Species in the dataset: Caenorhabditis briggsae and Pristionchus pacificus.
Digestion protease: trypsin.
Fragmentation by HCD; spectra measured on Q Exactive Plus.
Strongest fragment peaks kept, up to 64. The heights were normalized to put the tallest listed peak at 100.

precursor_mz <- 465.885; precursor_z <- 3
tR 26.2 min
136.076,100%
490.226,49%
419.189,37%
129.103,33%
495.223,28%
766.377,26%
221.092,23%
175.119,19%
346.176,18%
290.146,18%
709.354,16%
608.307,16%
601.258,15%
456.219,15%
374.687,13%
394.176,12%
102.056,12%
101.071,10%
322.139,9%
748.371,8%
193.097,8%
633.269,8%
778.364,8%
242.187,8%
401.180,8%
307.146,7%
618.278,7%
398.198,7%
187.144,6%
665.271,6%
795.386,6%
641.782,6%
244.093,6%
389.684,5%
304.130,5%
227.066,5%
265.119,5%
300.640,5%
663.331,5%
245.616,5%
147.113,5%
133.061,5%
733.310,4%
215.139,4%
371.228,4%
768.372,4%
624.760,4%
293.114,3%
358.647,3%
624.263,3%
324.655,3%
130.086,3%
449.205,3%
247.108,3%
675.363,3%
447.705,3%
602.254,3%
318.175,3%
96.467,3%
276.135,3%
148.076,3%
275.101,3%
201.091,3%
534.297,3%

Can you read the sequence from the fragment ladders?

Neutral precursor mass: 1394.633 Da, from m/z 465.885 at charge 3+.

y series, read from the C-terminus, beginning at water plus a proton (19.018):
y1 175.119: +156.101 = R
y2 290.146: +115.027 = D
y3 419.189: +129.043 = E
y4 490.226: +71.037 = A
y5 618.278: +128.052 = Q
y6 733.310: +115.032 = D
Difference between MH+ and the last y ion: 662.33 = unidentified residues

b series | from N-terminus | start H+ (1.007):
b2 242.187: +241.180 = a gap that may be K + L/I (this step gives no order)
b3 371.228: +129.041 = E
b4 534.297: +163.069 = Y
b5 663.331: +129.034 = E
b6 778.364: +115.033 = D

From these steps alone: {241.180}EYEDQAEDR.

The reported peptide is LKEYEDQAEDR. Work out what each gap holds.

- LK: calculated 241.179, observed 241.180
Total: 1394.631 Da calculated, 1394.633 Da from the precursor.

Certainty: almost certain, 99%
Annotated peaks: Imm-Q at 101.071; Imm-E at 102.056; Imm-Y at 136.076; y1 at 175.119; y3-H2O++ at 201.091; b2 at 242.187; internal DQ at 244.093; y4++ at 245.616; internal EY-CO at 265.119; internal EY-H2O at 275.101; y2 at 290.146; internal EY at 293.114; y5-H2O++ at 300.640; y6-NH3++ at 358.647; b3 at 371.228; b6++ at 389.684; y3-H2O at 401.180; y3 at 419.189; y4 at 490.226; b4 at 534.297; y5-NH3 at 601.258; y5 at 618.278; y10-NH3++ at 633.269; y10++ at 641.782; b5 at 663.331; y6 at 733.310; b6 at 778.364
Probable second peptide in the scan: YGTITSC(+57.02)K, charge 2, m/z 465.22; its peaks: y1 at 147.113; b2 at 221.092; y2 at 307.146; b3 at 322.139; y3 at 394.176; y4 at 495.223; y5 at 608.307; y6 at 709.354; y7 at 766.377